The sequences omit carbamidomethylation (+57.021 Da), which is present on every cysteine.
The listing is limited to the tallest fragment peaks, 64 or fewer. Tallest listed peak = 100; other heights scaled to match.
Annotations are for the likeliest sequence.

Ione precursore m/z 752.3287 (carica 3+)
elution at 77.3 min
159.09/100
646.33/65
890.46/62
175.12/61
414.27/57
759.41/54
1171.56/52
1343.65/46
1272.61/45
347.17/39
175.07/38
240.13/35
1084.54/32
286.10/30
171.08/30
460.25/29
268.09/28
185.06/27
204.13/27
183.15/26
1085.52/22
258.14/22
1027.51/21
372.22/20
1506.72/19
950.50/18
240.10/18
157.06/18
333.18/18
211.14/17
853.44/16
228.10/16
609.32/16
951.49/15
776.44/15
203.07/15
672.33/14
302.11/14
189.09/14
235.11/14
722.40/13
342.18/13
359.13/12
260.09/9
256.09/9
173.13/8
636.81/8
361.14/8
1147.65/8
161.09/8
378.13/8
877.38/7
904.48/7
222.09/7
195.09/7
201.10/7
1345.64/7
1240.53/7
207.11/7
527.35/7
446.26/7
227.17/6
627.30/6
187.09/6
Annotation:
y1	175.12
y3	347.17
y4	460.25
y5	646.33
y6	759.41
y7	890.46
y8	1027.51
y9	1084.54
y10	1171.56
y11	1272.61
y11^2+	636.81
y12	1343.65
y12^2+	672.33
y13	1506.72
b2	203.07
b2-H2O	185.06
b3-H2O	286.10
a2	175.07
int ST-CO	161.09
int ST-H2O	171.08
int ST	189.09
int GH	195.09
int YA-CO	207.11
int YA	235.11
int SGD	260.09
int DW	302.11
int GDW	359.13
int TSGD	361.14
immonium W	159.09
Call: DSTSGDWYATSGHMIWIGDR
Est. probability: 0.90
Share of listed intensity explained: 62%
Bond coverage: 13 of 19
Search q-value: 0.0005
Protein match: Phospho-2-dehydro-3-deoxyheptonate aldolase (SAMN04488557_4138, A0A1I7NWV3)
Location: 255-274

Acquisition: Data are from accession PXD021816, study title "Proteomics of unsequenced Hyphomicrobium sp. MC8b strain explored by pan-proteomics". The sample is from Hyphomicrobium sp. MC8b. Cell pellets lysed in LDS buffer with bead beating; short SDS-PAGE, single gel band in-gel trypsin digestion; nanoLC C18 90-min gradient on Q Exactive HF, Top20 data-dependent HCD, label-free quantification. Sample details: strain: MC8b; material: cells; medium: mineral minimal medium; time: exponential phase; genome: PRJEB40967. Digest: trypsin. The instrument in this experiment was Q Exactive HF.